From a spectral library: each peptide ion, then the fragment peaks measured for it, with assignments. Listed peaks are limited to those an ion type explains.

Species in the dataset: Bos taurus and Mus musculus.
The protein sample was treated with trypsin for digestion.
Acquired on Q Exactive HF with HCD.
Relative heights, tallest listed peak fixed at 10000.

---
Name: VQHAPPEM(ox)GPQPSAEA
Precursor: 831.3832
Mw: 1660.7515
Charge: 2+
mz: [155.081,167.081,185.092,201.087,209.102,219.097,226.119,228.133,238.118,256.130,283.138,324.155,385.171,436.230,456.206,471.190,474.219,528.210,594.776,656.267,759.370,906.410,963.430,1124.546,1162.530,1188.544,1226.539]
intensity: [1044,1472,2966,4976,2067,936,2303,984,3350,3135,1163,959,6655,4556,1959,1587,10000,1241,1598,991,1125,2380,2283,3279,1329,6875,1243]
ion: ["int(GP)","int(PS-H2O)","int(PS)","y2-H2O","int(HA)","y2","int(PQ)","b2","int(PSA-H2O)","int(PSA)","int(GPQ)","int(PPE)","int(PSAE)","b4","y5-H2O","int(PPEM(ox))","y5","int(PPEM(ox)G)","b11^2","int(PEM(ox)GPQ)","b7","b8","b9","b11-CH4SO","y12-CH4SO","b11","y12"]
Posterior probability: 98%

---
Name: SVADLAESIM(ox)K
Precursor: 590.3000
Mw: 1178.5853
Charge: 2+
mz: [86.097,147.113,159.113,187.108,258.145,294.147,373.169,407.231,430.265,494.264,559.307,623.304,630.343,694.345,807.432,993.493]
intensity: [3210,945,10000,4651,551,1180,488,485,538,1140,517,768,1171,1362,778,1260]
ion: ["immonium L/I","y1","a2","b2","b3","y2","b4","y3","y4-CH4SO","y4","y5-CH4SO","y5","y6-CH4SO","y6","y7","y9"]
Posterior probability: 99%

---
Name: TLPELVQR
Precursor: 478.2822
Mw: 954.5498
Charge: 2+
mz: [70.066,72.081,86.097,101.071,102.056,175.119,185.165,187.144,197.128,199.108,213.159,215.140,227.103,371.216,402.244,515.331,644.370,741.428]
intensity: [6699,2983,10000,1021,1052,2854,2051,6372,1451,2009,1017,934,2273,3008,1113,2839,1445,2915]
ion: ["immonium P","immonium V","immonium L/I","immonium Q","immonium E","y1","int(LV-CO)","a2","b2-H2O","int(PE-CO)","int(LV)","b2","int(PE)","y6^2","y3","y4","y5","y6"]
Posterior probability: 99%

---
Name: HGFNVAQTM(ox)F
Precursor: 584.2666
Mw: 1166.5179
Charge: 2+
mz: [84.045,101.071,110.071,120.081,166.087,195.089,249.091,249.124,313.121,313.657,324.146,342.157,414.170,419.205,428.209,456.201,552.272,555.268,598.308,626.306,754.363,837.398]
intensity: [1340,2073,5674,6646,3125,4387,5171,4434,4326,2164,1415,1428,1604,2917,1486,3496,1530,10000,1698,9937,4768,3201]
ion: ["immonium Q-NH3","immonium Q","immonium H","immonium F","y1","b2","int(TM(ox))","y2-CH4SO","y2","b6^2","b3-H2O","b3","y3","b8-H2O^2","b8^2","b4","precursor-CH4SO^2","b5","a6","b6","b7","b8-H2O"]
Posterior probability: 99%

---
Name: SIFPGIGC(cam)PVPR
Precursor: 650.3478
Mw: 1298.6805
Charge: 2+
mz: [120.081,155.082,171.112,173.128,175.119,201.123,255.145,268.166,272.172,302.151,468.293,476.757,550.288,628.314,685.345,798.422,855.450,952.501,1099.565]
intensity: [8838,3772,766,7114,1422,5913,927,1068,1398,984,3271,5029,837,1521,6167,1337,5073,10000,893]
ion: ["immonium F","int(PG)","int(GI)","a2","y1","b2","y2-NH3","int(PGI)","y2","int(FPG)","y4","y9^2","y10^2","y5","y6","y7","y8","y9","y10"]
Posterior probability: 99%